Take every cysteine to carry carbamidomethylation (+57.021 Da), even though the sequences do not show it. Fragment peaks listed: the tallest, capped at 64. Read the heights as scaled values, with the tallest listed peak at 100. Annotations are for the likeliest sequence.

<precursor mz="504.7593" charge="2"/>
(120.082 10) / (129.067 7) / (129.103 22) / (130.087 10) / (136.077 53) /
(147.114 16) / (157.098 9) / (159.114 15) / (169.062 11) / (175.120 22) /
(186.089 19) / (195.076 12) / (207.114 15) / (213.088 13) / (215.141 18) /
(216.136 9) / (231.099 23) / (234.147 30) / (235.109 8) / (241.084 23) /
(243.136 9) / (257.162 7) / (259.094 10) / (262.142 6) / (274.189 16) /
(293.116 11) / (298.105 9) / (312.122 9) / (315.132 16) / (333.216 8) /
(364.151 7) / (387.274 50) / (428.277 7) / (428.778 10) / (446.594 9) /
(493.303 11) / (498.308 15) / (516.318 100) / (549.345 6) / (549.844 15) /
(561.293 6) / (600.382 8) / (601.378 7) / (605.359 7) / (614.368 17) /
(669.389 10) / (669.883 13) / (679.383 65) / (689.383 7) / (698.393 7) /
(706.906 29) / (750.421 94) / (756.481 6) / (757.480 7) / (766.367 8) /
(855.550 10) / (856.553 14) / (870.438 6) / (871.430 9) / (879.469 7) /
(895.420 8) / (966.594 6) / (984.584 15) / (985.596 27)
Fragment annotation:
516.318  y4
750.421  y6
679.383  y5
136.077  Imm-Y
387.274  y3
231.099  a2
241.084  b2-H2O
175.120  y1
215.141  int EL-CO
274.189  y2
207.114  int AY-CO
498.308  y4-H2O
293.116  int YE
259.094  b2
312.122  b3-H2O
243.136  int EL
235.109  int AY
364.151  int EAY
257.162  y2-NH3
879.469  y7
Rank 1: EEAYELVR
Confidence in the match: high
Calculated monoisotopic mass: 1007.4924 Da
Protein match: N-alpha-acetyltransferase 15, NatA auxiliary subunit (NAA15, Q9BXJ9)

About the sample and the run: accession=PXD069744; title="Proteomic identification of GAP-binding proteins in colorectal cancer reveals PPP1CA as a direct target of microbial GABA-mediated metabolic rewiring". Sample species: Homo sapiens. The study looks for proteins that bind glyceraldehyde-3-phosphate (GAP) in colorectal cancer cells, as part of work linking microbial GABA, TPI1-generated GAP and YAP signalling in obesity-associated colorectal cancer. RKO cell lysates were incubated with GAP or DMSO vehicle in a drug affinity responsive target stability (DARTS) experiment, with three replicates each, and analysed by label-free proteomics. Proteolysis: trypsin. The instrument in this experiment was Orbitrap Fusion Lumos; ions were fragmented by HCD.